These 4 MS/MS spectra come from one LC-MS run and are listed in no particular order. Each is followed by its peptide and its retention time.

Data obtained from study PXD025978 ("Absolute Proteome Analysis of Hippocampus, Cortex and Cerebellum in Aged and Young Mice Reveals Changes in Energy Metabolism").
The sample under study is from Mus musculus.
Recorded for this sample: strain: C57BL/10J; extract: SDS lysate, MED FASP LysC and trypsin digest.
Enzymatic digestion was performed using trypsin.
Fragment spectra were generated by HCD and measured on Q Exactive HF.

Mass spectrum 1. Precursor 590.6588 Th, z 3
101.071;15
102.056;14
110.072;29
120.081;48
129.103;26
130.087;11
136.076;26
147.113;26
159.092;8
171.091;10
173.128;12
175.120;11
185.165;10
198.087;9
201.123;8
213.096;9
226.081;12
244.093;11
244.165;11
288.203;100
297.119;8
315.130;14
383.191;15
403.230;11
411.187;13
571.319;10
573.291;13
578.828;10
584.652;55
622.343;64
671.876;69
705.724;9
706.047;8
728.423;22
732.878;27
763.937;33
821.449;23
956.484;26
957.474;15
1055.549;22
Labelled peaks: 175.12 [y_1], 288.20 [y_2], 403.23 [y_3], 578.83 [y_9^2], 622.34 [y_10^2], 671.88 [y_11^2], 728.42 [y_12^2], 763.94 [y_13^2], 821.45 [y_14^2], 244.09 [b_2], 315.13 [b_3], 226.08 [b_2-H2O], 297.12 [b_3-H2O], 411.19 [b_4-NH3], 732.88 [b_13-H2O^2], 101.07 [a_1], 584.65 [p-H2O^3], 173.13 [int. SL-CO], 201.12 [int. SL]
Assignment: QDALVSLRQQLDDLR 99%
Eluted at 87.1 min

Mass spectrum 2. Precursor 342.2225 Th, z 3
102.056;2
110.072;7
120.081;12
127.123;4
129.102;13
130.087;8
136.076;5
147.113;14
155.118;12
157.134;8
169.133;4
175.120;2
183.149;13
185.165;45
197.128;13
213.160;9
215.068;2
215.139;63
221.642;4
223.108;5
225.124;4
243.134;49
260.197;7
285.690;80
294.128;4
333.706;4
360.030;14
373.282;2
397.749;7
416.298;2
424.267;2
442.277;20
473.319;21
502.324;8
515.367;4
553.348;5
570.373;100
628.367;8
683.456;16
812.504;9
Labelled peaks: 147.11 [y_1], 416.30 [y_3], 473.32 [y_4], 570.37 [y_5], 285.69 [y_5^2], 683.46 [y_6], 812.50 [y_7], 213.16 [b_2], 129.10 [y_1-H2O], 130.09 [y_1-NH3], 553.35 [y_5-NH3], 397.75 [y_7-H2O^2], 185.17 [a_2], 215.14 [int. IE-CO], 225.12 [int. IE-H2O], 243.13 [int. IE], 424.27 [int. PGIR], 102.06 [E immonium]
Assignment: VIELPGIRK 98%
Eluted at 58.0 min

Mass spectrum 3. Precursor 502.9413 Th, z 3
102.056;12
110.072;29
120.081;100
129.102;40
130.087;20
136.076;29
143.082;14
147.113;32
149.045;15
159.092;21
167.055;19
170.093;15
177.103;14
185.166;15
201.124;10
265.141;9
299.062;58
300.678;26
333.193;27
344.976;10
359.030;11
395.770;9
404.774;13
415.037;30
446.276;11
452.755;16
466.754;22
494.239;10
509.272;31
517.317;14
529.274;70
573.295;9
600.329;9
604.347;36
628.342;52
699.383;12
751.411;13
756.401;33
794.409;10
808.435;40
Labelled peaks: 147.11 [y_1], 333.19 [y_2], 446.28 [y_3], 517.32 [y_4], 604.35 [y_5], 751.41 [y_6], 808.44 [y_7], 529.27 [b_5], 265.14 [b_5^2], 628.34 [b_6], 699.38 [b_7], 756.40 [b_8], 129.10 [y_1-H2O], 130.09 [y_1-NH3], 120.08 [F immonium], 159.09 [W immonium]
Assignment: SGRIDVAGFSALWK 99%
Eluted at 88.6 min

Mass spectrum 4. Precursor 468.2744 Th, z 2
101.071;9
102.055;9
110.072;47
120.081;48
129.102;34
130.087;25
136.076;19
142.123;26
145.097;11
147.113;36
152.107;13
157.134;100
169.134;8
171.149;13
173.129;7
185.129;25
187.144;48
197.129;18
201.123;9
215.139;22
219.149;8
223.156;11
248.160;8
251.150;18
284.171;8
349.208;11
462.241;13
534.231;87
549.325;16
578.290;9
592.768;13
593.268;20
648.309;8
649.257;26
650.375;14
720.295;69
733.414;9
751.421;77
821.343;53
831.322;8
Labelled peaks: 147.11 [y_1], 248.16 [y_2], 349.21 [y_3], 549.33 [y_5], 650.38 [y_6], 751.42 [y_7], 185.13 [b_2], 129.10 [y_1-H2O], 130.09 [y_1-NH3], 733.41 [y_7-H2O], 157.13 [a_2]
Assignment: AITTSLTTK 99%
Eluted at 38.7 min